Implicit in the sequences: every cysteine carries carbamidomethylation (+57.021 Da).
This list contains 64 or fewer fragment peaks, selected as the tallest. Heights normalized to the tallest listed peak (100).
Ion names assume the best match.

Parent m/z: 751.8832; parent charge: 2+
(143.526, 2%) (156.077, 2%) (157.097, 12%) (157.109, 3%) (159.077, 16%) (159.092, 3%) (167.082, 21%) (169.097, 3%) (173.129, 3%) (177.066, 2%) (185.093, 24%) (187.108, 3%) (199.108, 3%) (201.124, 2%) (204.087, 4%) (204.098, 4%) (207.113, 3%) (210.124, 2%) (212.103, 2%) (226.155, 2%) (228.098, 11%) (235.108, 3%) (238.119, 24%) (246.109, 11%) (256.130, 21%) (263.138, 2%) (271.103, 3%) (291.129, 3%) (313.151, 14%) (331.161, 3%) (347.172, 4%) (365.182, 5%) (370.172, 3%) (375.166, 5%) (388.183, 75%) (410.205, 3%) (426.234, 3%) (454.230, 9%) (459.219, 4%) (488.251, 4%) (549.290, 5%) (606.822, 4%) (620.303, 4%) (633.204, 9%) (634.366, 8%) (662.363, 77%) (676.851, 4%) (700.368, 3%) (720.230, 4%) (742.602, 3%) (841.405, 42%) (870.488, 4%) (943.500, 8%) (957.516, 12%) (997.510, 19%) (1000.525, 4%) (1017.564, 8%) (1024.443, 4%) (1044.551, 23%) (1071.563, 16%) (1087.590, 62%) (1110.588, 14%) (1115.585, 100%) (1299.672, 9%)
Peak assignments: {"204.098": "y3", "291.129": "y4", "388.183": "y5", "459.219": "y6", "841.405": "y10", "997.510": "y11", "1110.588": "y12", "159.077": "b2", "246.109": "b3", "662.363": "b6", "943.500": "b9", "1044.551": "b10", "1115.585": "b11", "606.822": "b12 2+", "1299.672": "b13", "370.172": "y5-H2O", "228.098": "b3-H2O", "375.166": "b4-H2O", "488.251": "b5-H2O", "549.290": "b11-H2O 2+", "676.851": "b14-H2O 2+", "634.366": "a6", "1087.590": "a11", "157.097": "internal PS-CO", "167.082": "internal PS-H2O", "169.097": "internal AP", "185.093": "internal PS", "207.113": "internal SF-CO", "235.108": "internal SF", "238.119": "internal APS-H2O", "256.130": "internal APS", "313.151": "internal PSAG", "454.230": "internal PPSTA"}
Top hit: SASFLRPPSTAPSAGG 0.99
Modifications: none
Elemental formula: C65H103N19O22
Theoretical neutral mass: 1501.7525 Da
Share of listed intensity explained: 84%
Bonds covered: 10 of 15
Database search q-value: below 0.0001
Protein match: Protein turtle homolog A (Igsf9, Q05BQ1)
Location: 1030-1045
Measured neutral mass: 1501.752 Da

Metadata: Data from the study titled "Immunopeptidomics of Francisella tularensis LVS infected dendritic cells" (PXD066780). Protease: none. Spectra were acquired on Q Exactive.